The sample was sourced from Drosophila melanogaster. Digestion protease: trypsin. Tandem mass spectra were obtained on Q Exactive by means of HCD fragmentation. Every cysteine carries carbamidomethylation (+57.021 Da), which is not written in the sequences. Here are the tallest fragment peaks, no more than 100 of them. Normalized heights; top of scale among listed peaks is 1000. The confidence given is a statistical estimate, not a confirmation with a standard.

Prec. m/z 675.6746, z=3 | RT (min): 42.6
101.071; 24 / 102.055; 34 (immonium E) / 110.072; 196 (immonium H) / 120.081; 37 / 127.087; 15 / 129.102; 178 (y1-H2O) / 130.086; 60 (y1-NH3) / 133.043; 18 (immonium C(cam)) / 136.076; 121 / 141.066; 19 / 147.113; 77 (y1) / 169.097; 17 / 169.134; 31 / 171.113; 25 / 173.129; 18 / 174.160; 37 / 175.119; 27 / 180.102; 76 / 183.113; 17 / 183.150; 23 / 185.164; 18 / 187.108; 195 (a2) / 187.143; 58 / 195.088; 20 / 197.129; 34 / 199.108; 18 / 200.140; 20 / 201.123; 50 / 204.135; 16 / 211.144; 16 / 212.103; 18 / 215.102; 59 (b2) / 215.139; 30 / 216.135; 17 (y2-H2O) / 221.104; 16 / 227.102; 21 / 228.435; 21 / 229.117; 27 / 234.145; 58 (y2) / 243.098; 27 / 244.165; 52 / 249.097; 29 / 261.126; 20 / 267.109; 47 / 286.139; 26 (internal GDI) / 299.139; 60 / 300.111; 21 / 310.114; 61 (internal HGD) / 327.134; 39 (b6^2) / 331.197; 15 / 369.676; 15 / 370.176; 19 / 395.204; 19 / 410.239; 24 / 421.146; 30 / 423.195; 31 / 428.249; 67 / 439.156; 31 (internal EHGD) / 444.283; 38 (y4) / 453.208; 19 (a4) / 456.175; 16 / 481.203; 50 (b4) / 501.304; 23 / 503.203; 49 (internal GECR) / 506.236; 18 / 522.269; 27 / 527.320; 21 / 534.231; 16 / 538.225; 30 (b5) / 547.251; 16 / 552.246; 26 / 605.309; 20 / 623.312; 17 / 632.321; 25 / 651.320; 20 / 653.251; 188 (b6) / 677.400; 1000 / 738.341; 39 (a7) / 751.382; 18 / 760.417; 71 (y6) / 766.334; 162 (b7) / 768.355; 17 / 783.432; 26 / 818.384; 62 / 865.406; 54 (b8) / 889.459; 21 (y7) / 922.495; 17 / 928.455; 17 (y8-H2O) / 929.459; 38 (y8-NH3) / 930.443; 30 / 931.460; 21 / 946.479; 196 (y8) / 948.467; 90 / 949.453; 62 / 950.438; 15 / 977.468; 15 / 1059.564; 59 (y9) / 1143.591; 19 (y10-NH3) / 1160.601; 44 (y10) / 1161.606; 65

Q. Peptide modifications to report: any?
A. None.

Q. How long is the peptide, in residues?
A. 18 residues long.

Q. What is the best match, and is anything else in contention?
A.
* DVEHGDIVTIGECRPLSK (99%)

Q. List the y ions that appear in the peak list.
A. y1, y2, y4, y6, y7, y8, y9 and y10.

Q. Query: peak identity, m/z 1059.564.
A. The identity of the m/z 1059.564 peak is y9: the last 9 residues (IGECRPLSK), charge 1+.